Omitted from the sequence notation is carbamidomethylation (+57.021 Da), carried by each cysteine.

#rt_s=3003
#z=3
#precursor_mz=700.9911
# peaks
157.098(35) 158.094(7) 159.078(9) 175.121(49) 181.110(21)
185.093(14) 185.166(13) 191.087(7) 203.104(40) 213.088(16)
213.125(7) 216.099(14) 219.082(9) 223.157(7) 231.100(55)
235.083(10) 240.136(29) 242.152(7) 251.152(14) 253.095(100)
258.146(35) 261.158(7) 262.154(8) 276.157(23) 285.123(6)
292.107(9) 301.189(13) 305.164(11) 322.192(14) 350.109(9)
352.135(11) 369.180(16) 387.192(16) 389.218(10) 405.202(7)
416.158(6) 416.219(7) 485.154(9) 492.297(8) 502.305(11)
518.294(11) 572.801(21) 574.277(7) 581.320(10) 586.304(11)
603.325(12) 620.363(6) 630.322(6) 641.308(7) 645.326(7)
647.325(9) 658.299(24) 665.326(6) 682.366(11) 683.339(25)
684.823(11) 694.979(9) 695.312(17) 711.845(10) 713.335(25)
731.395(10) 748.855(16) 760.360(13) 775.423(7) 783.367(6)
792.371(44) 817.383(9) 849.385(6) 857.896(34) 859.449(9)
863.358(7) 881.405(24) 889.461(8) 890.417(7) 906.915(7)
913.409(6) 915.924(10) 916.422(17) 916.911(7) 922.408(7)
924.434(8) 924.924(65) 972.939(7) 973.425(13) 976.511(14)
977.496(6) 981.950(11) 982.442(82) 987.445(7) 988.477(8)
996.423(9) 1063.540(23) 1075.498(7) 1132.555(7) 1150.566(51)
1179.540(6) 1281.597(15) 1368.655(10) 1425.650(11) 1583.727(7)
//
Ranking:
1. GVTEMSAGSMSSSNKELEEK 99%
Mods: none
Calculated monoisotopic mass: 2099.9351 Da
Error: +7.8 ppm
Bond coverage: 17 of 19
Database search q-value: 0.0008
Measured neutral mass: 2099.951 Da
Specificity: one end was not made by the enzyme
What each peak is: b2 at 157.098, y3(2+) at 203.104, int(SAG) at 216.099, b3-H2O at 240.136, b3 at 258.146, y2 at 276.157, b4-H2O at 369.180, b4 at 387.192, y3 at 405.202, y4 at 518.294, y11(2+) at 641.308, y5 at 647.325, b7-H2O at 658.299, y12(2+) at 684.823, precursor-H2O(3+) at 694.979, precursor-NH3(3+) at 695.312, y13(2+) at 713.335, y14(2+) at 748.855, y6 at 775.423, y15-H2O(2+) at 783.367, y15(2+) at 792.371, y16-NH3(2+) at 849.385, y16(2+) at 857.896, y7 at 889.461, b18(2+) at 913.409, y17(2+) at 922.408, y18(2+) at 972.939, y8 at 976.511, y9 at 1063.540, y10-H2O at 1132.555, y10 at 1150.566, y11 at 1281.597, y12 at 1368.655, y13 at 1425.650, y15 at 1583.727

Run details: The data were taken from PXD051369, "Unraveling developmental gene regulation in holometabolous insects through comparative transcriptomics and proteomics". This one is from Bombyx mori. Protein cleavage by trypsin. Fragmentation by HCD; spectra measured on Orbitrap Exploris 480.